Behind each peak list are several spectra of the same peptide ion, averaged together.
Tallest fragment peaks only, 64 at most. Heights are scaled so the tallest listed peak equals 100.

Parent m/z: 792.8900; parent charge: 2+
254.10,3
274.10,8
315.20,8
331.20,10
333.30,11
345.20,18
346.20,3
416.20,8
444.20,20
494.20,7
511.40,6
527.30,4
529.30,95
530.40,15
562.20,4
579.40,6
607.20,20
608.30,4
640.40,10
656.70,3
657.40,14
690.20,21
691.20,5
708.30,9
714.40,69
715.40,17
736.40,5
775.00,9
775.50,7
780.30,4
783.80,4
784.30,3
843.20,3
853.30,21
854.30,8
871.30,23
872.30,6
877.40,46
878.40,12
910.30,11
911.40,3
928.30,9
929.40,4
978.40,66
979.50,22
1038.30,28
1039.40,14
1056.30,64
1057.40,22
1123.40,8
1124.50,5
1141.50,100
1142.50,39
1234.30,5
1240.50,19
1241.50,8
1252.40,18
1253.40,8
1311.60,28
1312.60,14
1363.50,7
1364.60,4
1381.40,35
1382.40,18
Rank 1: IC(cam)AVYTYGQPVEGK [99%]
Modifications: carbamidomethylation on C2
Elemental formula: C71H109N17O22S
Matched intensity: 92%
Cleavages seen: 11 of 13
Protein: Ovostatin (P20740)
Fragment matches:
274.10 b2
315.20 y3-H2O
333.30 y3
345.20 b3
416.20 a4
444.20 b4
511.40 y5-H2O
529.30 y5
530.40 y5 M+1
562.20 y10-H2O++
579.40 a5
607.20 b5
608.30 b5 M+1
640.40 y6-NH3
657.40 y6
690.20 b6-H2O
691.20 b6-H2O M+1
708.30 b6
714.40 y7
715.40 y7 M+1
736.40 y13++
783.80 parent-H2O++
853.30 b7-H2O
854.30 b7-H2O M+1
871.30 b7
872.30 b7 M+1
877.40 y8
878.40 y8 M+1
910.30 b8-H2O
911.40 b8-H2O M+1
928.30 b8
929.40 b8 M+1
978.40 y9
979.50 y9 M+1
1038.30 b9-H2O
1056.30 b9
1057.40 b9 M+1
1123.40 y10-H2O
1141.50 y10
1142.50 y10 M+1
1240.50 y11
1241.50 y11 M+1
1252.40 b11
1253.40 b11 M+1
1311.60 y12
1312.60 y12 M+1
1363.50 b12-H2O
1381.40 b12
1382.40 b12 M+1

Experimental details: The sample originates from Gallus gallus. Precursors were fragmented using CID. Fragment tolerance: 0.5 m/z.